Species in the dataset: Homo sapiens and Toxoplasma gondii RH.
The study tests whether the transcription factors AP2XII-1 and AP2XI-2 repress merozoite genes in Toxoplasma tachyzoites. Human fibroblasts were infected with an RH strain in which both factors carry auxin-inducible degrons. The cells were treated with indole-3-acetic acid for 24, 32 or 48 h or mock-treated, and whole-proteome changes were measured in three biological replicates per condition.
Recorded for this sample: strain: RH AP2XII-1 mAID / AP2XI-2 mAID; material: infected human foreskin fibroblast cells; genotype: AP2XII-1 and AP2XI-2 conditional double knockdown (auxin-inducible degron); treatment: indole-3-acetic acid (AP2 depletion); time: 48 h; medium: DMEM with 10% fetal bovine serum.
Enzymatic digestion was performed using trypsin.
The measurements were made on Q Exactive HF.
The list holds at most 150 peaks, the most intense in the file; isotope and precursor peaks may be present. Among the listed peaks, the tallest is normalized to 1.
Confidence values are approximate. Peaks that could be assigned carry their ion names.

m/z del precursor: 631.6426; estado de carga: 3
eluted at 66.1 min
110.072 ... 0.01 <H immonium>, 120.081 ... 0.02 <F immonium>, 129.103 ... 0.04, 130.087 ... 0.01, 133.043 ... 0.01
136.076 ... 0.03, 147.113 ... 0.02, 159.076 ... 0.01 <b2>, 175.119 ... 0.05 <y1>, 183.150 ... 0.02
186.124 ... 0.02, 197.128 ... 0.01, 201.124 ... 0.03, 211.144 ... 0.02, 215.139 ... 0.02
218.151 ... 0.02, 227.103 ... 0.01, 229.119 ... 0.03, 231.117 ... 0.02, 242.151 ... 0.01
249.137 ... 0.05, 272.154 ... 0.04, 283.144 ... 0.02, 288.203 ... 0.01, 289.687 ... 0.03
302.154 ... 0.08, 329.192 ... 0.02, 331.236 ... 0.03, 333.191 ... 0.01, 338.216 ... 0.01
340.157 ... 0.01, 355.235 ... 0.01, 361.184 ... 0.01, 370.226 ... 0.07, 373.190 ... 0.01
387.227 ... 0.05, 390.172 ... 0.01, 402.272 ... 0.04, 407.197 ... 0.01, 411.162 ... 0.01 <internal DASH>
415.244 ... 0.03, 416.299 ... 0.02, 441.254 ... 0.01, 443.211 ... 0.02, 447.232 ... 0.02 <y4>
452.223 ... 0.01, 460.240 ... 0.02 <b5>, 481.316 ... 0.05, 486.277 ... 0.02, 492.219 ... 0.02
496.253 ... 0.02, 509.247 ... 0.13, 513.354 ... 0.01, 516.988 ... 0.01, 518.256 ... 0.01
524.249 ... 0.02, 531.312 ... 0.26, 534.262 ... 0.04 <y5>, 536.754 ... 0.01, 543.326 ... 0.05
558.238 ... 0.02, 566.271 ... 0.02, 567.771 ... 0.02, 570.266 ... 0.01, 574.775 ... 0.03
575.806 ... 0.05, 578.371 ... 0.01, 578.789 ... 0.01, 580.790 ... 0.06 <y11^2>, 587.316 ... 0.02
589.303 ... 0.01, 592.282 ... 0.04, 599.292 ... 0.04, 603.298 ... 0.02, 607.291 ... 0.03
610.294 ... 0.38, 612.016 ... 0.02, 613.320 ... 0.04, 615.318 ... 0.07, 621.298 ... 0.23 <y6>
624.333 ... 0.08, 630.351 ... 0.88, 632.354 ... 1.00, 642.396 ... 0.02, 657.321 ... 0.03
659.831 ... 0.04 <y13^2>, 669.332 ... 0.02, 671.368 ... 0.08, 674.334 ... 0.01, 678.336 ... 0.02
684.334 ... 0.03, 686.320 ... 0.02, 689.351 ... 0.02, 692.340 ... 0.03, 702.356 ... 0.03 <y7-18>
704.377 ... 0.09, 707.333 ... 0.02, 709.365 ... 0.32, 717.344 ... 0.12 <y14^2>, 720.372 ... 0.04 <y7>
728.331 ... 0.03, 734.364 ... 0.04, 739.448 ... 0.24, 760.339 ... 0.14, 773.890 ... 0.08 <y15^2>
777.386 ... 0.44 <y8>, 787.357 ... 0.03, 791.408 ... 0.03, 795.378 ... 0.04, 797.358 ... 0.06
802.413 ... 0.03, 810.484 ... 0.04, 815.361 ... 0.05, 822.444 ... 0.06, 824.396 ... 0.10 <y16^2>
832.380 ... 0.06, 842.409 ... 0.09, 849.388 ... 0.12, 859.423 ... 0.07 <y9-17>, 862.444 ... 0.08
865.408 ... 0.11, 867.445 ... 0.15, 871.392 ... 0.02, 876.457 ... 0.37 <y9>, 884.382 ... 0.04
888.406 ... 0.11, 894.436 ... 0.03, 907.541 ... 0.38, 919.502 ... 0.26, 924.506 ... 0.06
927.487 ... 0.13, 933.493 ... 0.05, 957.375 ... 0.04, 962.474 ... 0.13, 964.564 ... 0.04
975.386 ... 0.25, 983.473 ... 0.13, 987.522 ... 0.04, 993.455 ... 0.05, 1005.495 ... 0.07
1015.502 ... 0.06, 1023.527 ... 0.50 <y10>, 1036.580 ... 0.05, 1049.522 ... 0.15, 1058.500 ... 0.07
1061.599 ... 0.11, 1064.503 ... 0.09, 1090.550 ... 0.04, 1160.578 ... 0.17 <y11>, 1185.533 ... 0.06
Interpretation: ASSTLDASHFVGVSSTNGR
How sure: very strong
Other possibilities: n/a
Modifications: none; Error: +1.9 ppm; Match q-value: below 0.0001; Protein: ER membrane protein complex subunit 1 (BN1205_043540, B9QF45); Location: 768-786; Protein's organism: Toxoplasma gondii; Neutral mass: 1891.906 Da